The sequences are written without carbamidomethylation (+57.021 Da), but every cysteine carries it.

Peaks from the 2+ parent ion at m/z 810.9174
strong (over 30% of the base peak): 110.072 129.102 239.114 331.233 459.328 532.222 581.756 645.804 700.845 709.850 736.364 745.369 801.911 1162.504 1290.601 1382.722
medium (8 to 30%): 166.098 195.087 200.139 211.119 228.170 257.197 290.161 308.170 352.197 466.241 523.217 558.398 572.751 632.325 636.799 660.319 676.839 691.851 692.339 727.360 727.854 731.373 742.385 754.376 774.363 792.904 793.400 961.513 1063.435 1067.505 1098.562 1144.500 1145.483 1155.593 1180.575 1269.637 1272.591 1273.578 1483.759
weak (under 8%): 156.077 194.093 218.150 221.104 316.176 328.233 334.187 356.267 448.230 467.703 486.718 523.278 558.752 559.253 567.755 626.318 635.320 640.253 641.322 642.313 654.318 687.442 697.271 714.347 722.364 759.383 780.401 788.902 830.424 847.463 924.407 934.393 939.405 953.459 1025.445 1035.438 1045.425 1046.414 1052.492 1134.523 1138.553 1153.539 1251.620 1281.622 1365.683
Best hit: HTINGHNCEVKKAL
Confidence: 0.99
Modifications: only the fixed ones
Calculated mass: 1619.8202 Da
Explained intensity: 78%
Backbone bonds with an ion: 13 of 13
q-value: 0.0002
Species: Homo sapiens
Residues whose order the peaks leave open: none
Annotation:
- 801.911: precursor-H2O++
- 239.114: b2
- 709.850: b12++
- 745.369: b13++
- 331.233: y3
- 110.072: Imm-H
- 736.364: b13-H2O++
- 700.845: b12-H2O++
- 1162.504: b10
- 1382.722: y12
- 532.222: b9++
- 459.328: y4
- 1290.601: b11
- 581.756: b10++
- 645.804: b11++
- 1063.435: b9
- 257.197: internal KK
- 742.385: y13++
- 1269.637: y11
- 195.087: internal GH
- 660.319: b6
- 636.799: b11-H2O++
- 572.751: b10-H2O++
- 1155.593: y10
- 1144.500: b10-H2O
- 523.217: b9-H2O++
- 352.197: b3
- 466.241: b4
- 1483.759: y13
- 558.398: y5
- 774.363: b7
- 211.119: a2
- 1145.483: b10-NH3
- 632.325: a6
- 200.139: internal KA
- 228.170: internal VK
- 1273.578: b11-NH3
- 1098.562: y9
- 1272.591: b11-H2O
- 961.513: y8
- 328.233: internal KKA
- 1251.620: y11-H2O
- 221.104: b2-H2O
- 334.187: b3-H2O
- 1045.425: b9-H2O
- 934.393: b8
- 1046.414: b9-NH3
- 1035.438: a9
- 448.230: b4-H2O
- 642.313: b6-H2O
- 626.318: y11-H2O++
- 356.267: internal VKK
- 847.463: y7
- 467.703: b8++
- 687.442: y6
- 635.320: y11++
- 1365.683: y12-NH3

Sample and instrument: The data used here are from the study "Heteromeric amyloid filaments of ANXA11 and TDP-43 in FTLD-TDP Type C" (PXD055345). Source species: Homo sapiens. Experimental condition: material: prefrontal cortex, sarkosyl-insoluble filament extract; clinical group: FTLD-TDP type C; extract: sarkosyl-insoluble, chymotrypsin digest; fraction: 3. Proteins were digested with chymotrypsin. Spectra from Q Exactive Plus, fragmentation method HCD.